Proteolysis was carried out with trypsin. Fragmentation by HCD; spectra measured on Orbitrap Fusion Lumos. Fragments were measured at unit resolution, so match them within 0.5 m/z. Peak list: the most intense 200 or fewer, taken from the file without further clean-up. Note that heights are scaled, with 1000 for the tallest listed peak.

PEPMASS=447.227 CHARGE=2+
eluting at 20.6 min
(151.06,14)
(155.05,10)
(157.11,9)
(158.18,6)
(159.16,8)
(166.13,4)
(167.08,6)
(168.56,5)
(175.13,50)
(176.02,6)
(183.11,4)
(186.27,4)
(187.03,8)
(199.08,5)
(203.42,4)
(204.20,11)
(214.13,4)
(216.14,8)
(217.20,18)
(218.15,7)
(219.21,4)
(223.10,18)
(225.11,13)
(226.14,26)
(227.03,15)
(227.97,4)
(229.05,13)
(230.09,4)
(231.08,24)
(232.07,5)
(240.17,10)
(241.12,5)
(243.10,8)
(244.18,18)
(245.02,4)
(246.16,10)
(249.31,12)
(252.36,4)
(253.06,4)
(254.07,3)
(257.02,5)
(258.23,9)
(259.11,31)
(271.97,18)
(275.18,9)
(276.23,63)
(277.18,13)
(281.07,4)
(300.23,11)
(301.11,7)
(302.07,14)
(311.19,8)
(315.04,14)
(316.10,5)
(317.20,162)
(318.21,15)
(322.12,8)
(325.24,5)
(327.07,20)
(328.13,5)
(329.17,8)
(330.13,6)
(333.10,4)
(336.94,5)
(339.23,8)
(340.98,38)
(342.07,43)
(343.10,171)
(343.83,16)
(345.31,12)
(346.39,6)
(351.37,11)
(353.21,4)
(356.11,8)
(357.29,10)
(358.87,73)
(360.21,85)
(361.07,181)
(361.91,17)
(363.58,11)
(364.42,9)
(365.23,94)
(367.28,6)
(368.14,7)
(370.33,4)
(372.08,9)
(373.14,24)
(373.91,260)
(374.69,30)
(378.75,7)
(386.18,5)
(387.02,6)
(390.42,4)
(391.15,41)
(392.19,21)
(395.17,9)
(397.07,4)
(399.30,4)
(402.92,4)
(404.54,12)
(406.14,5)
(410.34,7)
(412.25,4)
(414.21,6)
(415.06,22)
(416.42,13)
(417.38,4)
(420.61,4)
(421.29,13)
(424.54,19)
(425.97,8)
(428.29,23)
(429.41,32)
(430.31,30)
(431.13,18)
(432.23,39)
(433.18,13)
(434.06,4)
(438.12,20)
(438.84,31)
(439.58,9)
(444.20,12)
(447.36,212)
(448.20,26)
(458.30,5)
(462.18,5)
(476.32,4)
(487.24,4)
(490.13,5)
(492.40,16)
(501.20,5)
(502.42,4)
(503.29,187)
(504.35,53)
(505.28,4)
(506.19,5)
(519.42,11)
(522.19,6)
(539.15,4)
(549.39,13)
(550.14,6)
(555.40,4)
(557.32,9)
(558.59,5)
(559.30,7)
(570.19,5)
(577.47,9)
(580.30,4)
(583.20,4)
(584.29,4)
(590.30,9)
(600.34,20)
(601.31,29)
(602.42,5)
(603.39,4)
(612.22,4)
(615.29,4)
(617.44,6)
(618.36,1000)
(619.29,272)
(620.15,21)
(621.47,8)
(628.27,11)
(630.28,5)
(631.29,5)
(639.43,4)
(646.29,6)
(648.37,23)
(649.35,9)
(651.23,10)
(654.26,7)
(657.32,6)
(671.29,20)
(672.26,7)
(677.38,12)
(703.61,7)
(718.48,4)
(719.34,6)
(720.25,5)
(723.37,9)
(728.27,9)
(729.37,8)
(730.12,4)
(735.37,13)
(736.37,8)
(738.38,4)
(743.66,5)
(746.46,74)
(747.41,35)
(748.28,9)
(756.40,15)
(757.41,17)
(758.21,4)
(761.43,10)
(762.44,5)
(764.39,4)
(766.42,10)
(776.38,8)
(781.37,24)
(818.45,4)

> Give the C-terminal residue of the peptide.
Arginine (R).

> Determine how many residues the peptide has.
Residue count: 8.

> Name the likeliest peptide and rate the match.
FKDADAAR, 0.99

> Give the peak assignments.
175.13 is y(1), 259.11 is b(2)-NH3, 276.23 is b(2), 317.20 is y(3), 360.21 is b(7)^2+, 373.14 is b(3)-H2O, 373.91 is y(7)^2+, 391.15 is b(3), 432.23 is y(4), 433.18 is y(4) isotope, 503.29 is y(5), 504.35 is y(5) isotope, 601.31 is y(6)-NH3, 602.42 is y(6)-NH3 isotope, 618.36 is y(6), 619.29 is y(6) isotope, 648.37 is b(6), 649.35 is b(6) isotope, 746.46 is y(7), 747.41 is y(7) isotope